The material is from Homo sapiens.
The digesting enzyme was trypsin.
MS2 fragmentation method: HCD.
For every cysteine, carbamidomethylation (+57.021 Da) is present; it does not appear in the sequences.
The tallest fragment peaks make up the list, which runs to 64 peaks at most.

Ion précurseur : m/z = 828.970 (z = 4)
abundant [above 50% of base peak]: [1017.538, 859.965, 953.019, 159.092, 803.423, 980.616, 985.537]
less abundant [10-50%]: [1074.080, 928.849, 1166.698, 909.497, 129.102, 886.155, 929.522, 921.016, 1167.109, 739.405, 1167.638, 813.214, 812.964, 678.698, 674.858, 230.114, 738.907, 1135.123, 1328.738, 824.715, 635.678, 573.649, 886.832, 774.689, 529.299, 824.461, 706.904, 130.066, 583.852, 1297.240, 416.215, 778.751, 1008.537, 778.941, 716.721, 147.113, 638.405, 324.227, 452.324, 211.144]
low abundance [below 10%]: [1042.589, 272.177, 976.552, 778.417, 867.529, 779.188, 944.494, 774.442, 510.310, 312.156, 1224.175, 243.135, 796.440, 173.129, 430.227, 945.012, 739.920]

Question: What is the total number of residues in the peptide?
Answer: It has 28 residues.

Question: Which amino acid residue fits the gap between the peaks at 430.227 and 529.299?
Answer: Gap of 99.072 observed, consistent with residue mass 99.068 for valine (V).

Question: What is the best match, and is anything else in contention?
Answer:
1. LSTQVKPLIWIESVIEKFSHSRVEIM[Oxidation]VK (strong, 90%)

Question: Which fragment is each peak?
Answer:
- 129.10: y1-H2O
- 147.11: y1
- 159.09: immonium W
- 173.13: a2
- 211.14: int PL
- 230.11: int TQ
- 243.14: int IE
- 324.23: int PLI
- 416.22: int STQV
- 430.23: b4
- 452.32: int KPLI
- 510.31: int PLIW
- 529.30: b5
- 573.65: y14^3
- 583.85: b10^2
- 635.68: y16^3
- 674.86: y11^2
- 678.70: y17^3
- 706.90: y12-CH4SO^2
- 738.91: y12^2
- 739.41: y12^2 13C
- 739.92: b13-NH3^2
- 778.42: y19^3
- 778.75: y19^3 13C
- 778.94: y26^4
- 779.19: y26^4 13C
- 803.42: y13^2
- 812.96: precursor-CH4SO^4
- 813.21: precursor-CH4SO^4 13C
- 824.46: precursor-H2O^4
- 824.72: precursor-NH3^4
- 859.97: y14^2
- 867.53: b8
- 886.16: y22^3
- 909.50: y15^2
- 921.02: y16-CH4SO^2
- 928.85: y23^3
- 944.49: y16-NH3^2
- 953.02: y16^2
- 980.62: b9
- 985.54: y17-CH4SO^2
- 1008.54: y17-H2O^2
- 1017.54: y17^2
- 1074.08: y18^2
- 1135.12: y19-CH4SO^2
- 1166.70: b10
- 1167.11: y19^2
- 1328.74: y22^2